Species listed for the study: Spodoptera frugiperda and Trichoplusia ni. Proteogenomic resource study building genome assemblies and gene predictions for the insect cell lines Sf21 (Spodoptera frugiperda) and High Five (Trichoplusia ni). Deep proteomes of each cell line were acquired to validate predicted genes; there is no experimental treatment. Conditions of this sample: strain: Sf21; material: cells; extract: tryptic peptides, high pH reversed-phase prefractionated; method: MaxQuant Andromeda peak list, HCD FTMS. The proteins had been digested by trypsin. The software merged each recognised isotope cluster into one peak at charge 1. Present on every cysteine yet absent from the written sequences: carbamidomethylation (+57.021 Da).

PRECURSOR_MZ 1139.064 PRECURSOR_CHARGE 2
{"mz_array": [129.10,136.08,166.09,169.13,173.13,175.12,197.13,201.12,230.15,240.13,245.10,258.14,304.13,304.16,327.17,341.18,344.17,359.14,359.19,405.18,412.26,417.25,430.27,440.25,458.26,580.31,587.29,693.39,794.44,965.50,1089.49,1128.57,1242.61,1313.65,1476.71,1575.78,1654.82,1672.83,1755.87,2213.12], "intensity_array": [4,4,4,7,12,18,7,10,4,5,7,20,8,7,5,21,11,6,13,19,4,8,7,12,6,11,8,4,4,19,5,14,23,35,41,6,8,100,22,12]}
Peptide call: SITGVM[Oxidation]PVYANYGNTLYIER
Confidence: probable
Other candidates: none close
Mods: oxidation on M6 | Chemical formula: C102H157N25O32S | Cleavages seen: 16 of 19 | Source protein: Uncharacterized protein LOC118273926 (LOC118273926, A0A9R0ENP6) | Protein positions: 707-726 | Organism: Spodoptera frugiperda | Residues whose order the peaks leave open: S1-I2, T3-G4, G13-N14
Assigned peaks: 136.08 (imm. Y), 169.13 (int PV-28), 173.13 (a2), 175.12 (y1), 197.13 (int PV), 201.12 (b2), 240.13 (int TGV-18), 245.10 (int M[Oxidation]P), 258.14 (int TGV), 304.13 (int GVM[Oxidation]), 304.16 (y2), 341.18 (b4-18), 344.17 (int VM[Oxidation]P), 359.19 (b4), 405.18 (int TGVM[Oxidation]), 417.25 (y3), 430.27 (a5), 440.25 (b5-18), 458.26 (b5), 580.31 (y4), 587.29 (b6-18), 693.39 (y5), 794.44 (y6), 965.50 (y8), 1128.57 (y9), 1242.61 (y10), 1313.65 (y11), 1476.71 (y12), 1575.78 (y13), 1654.82 (y14-18), 1672.83 (y14), 1755.87 (y15-64)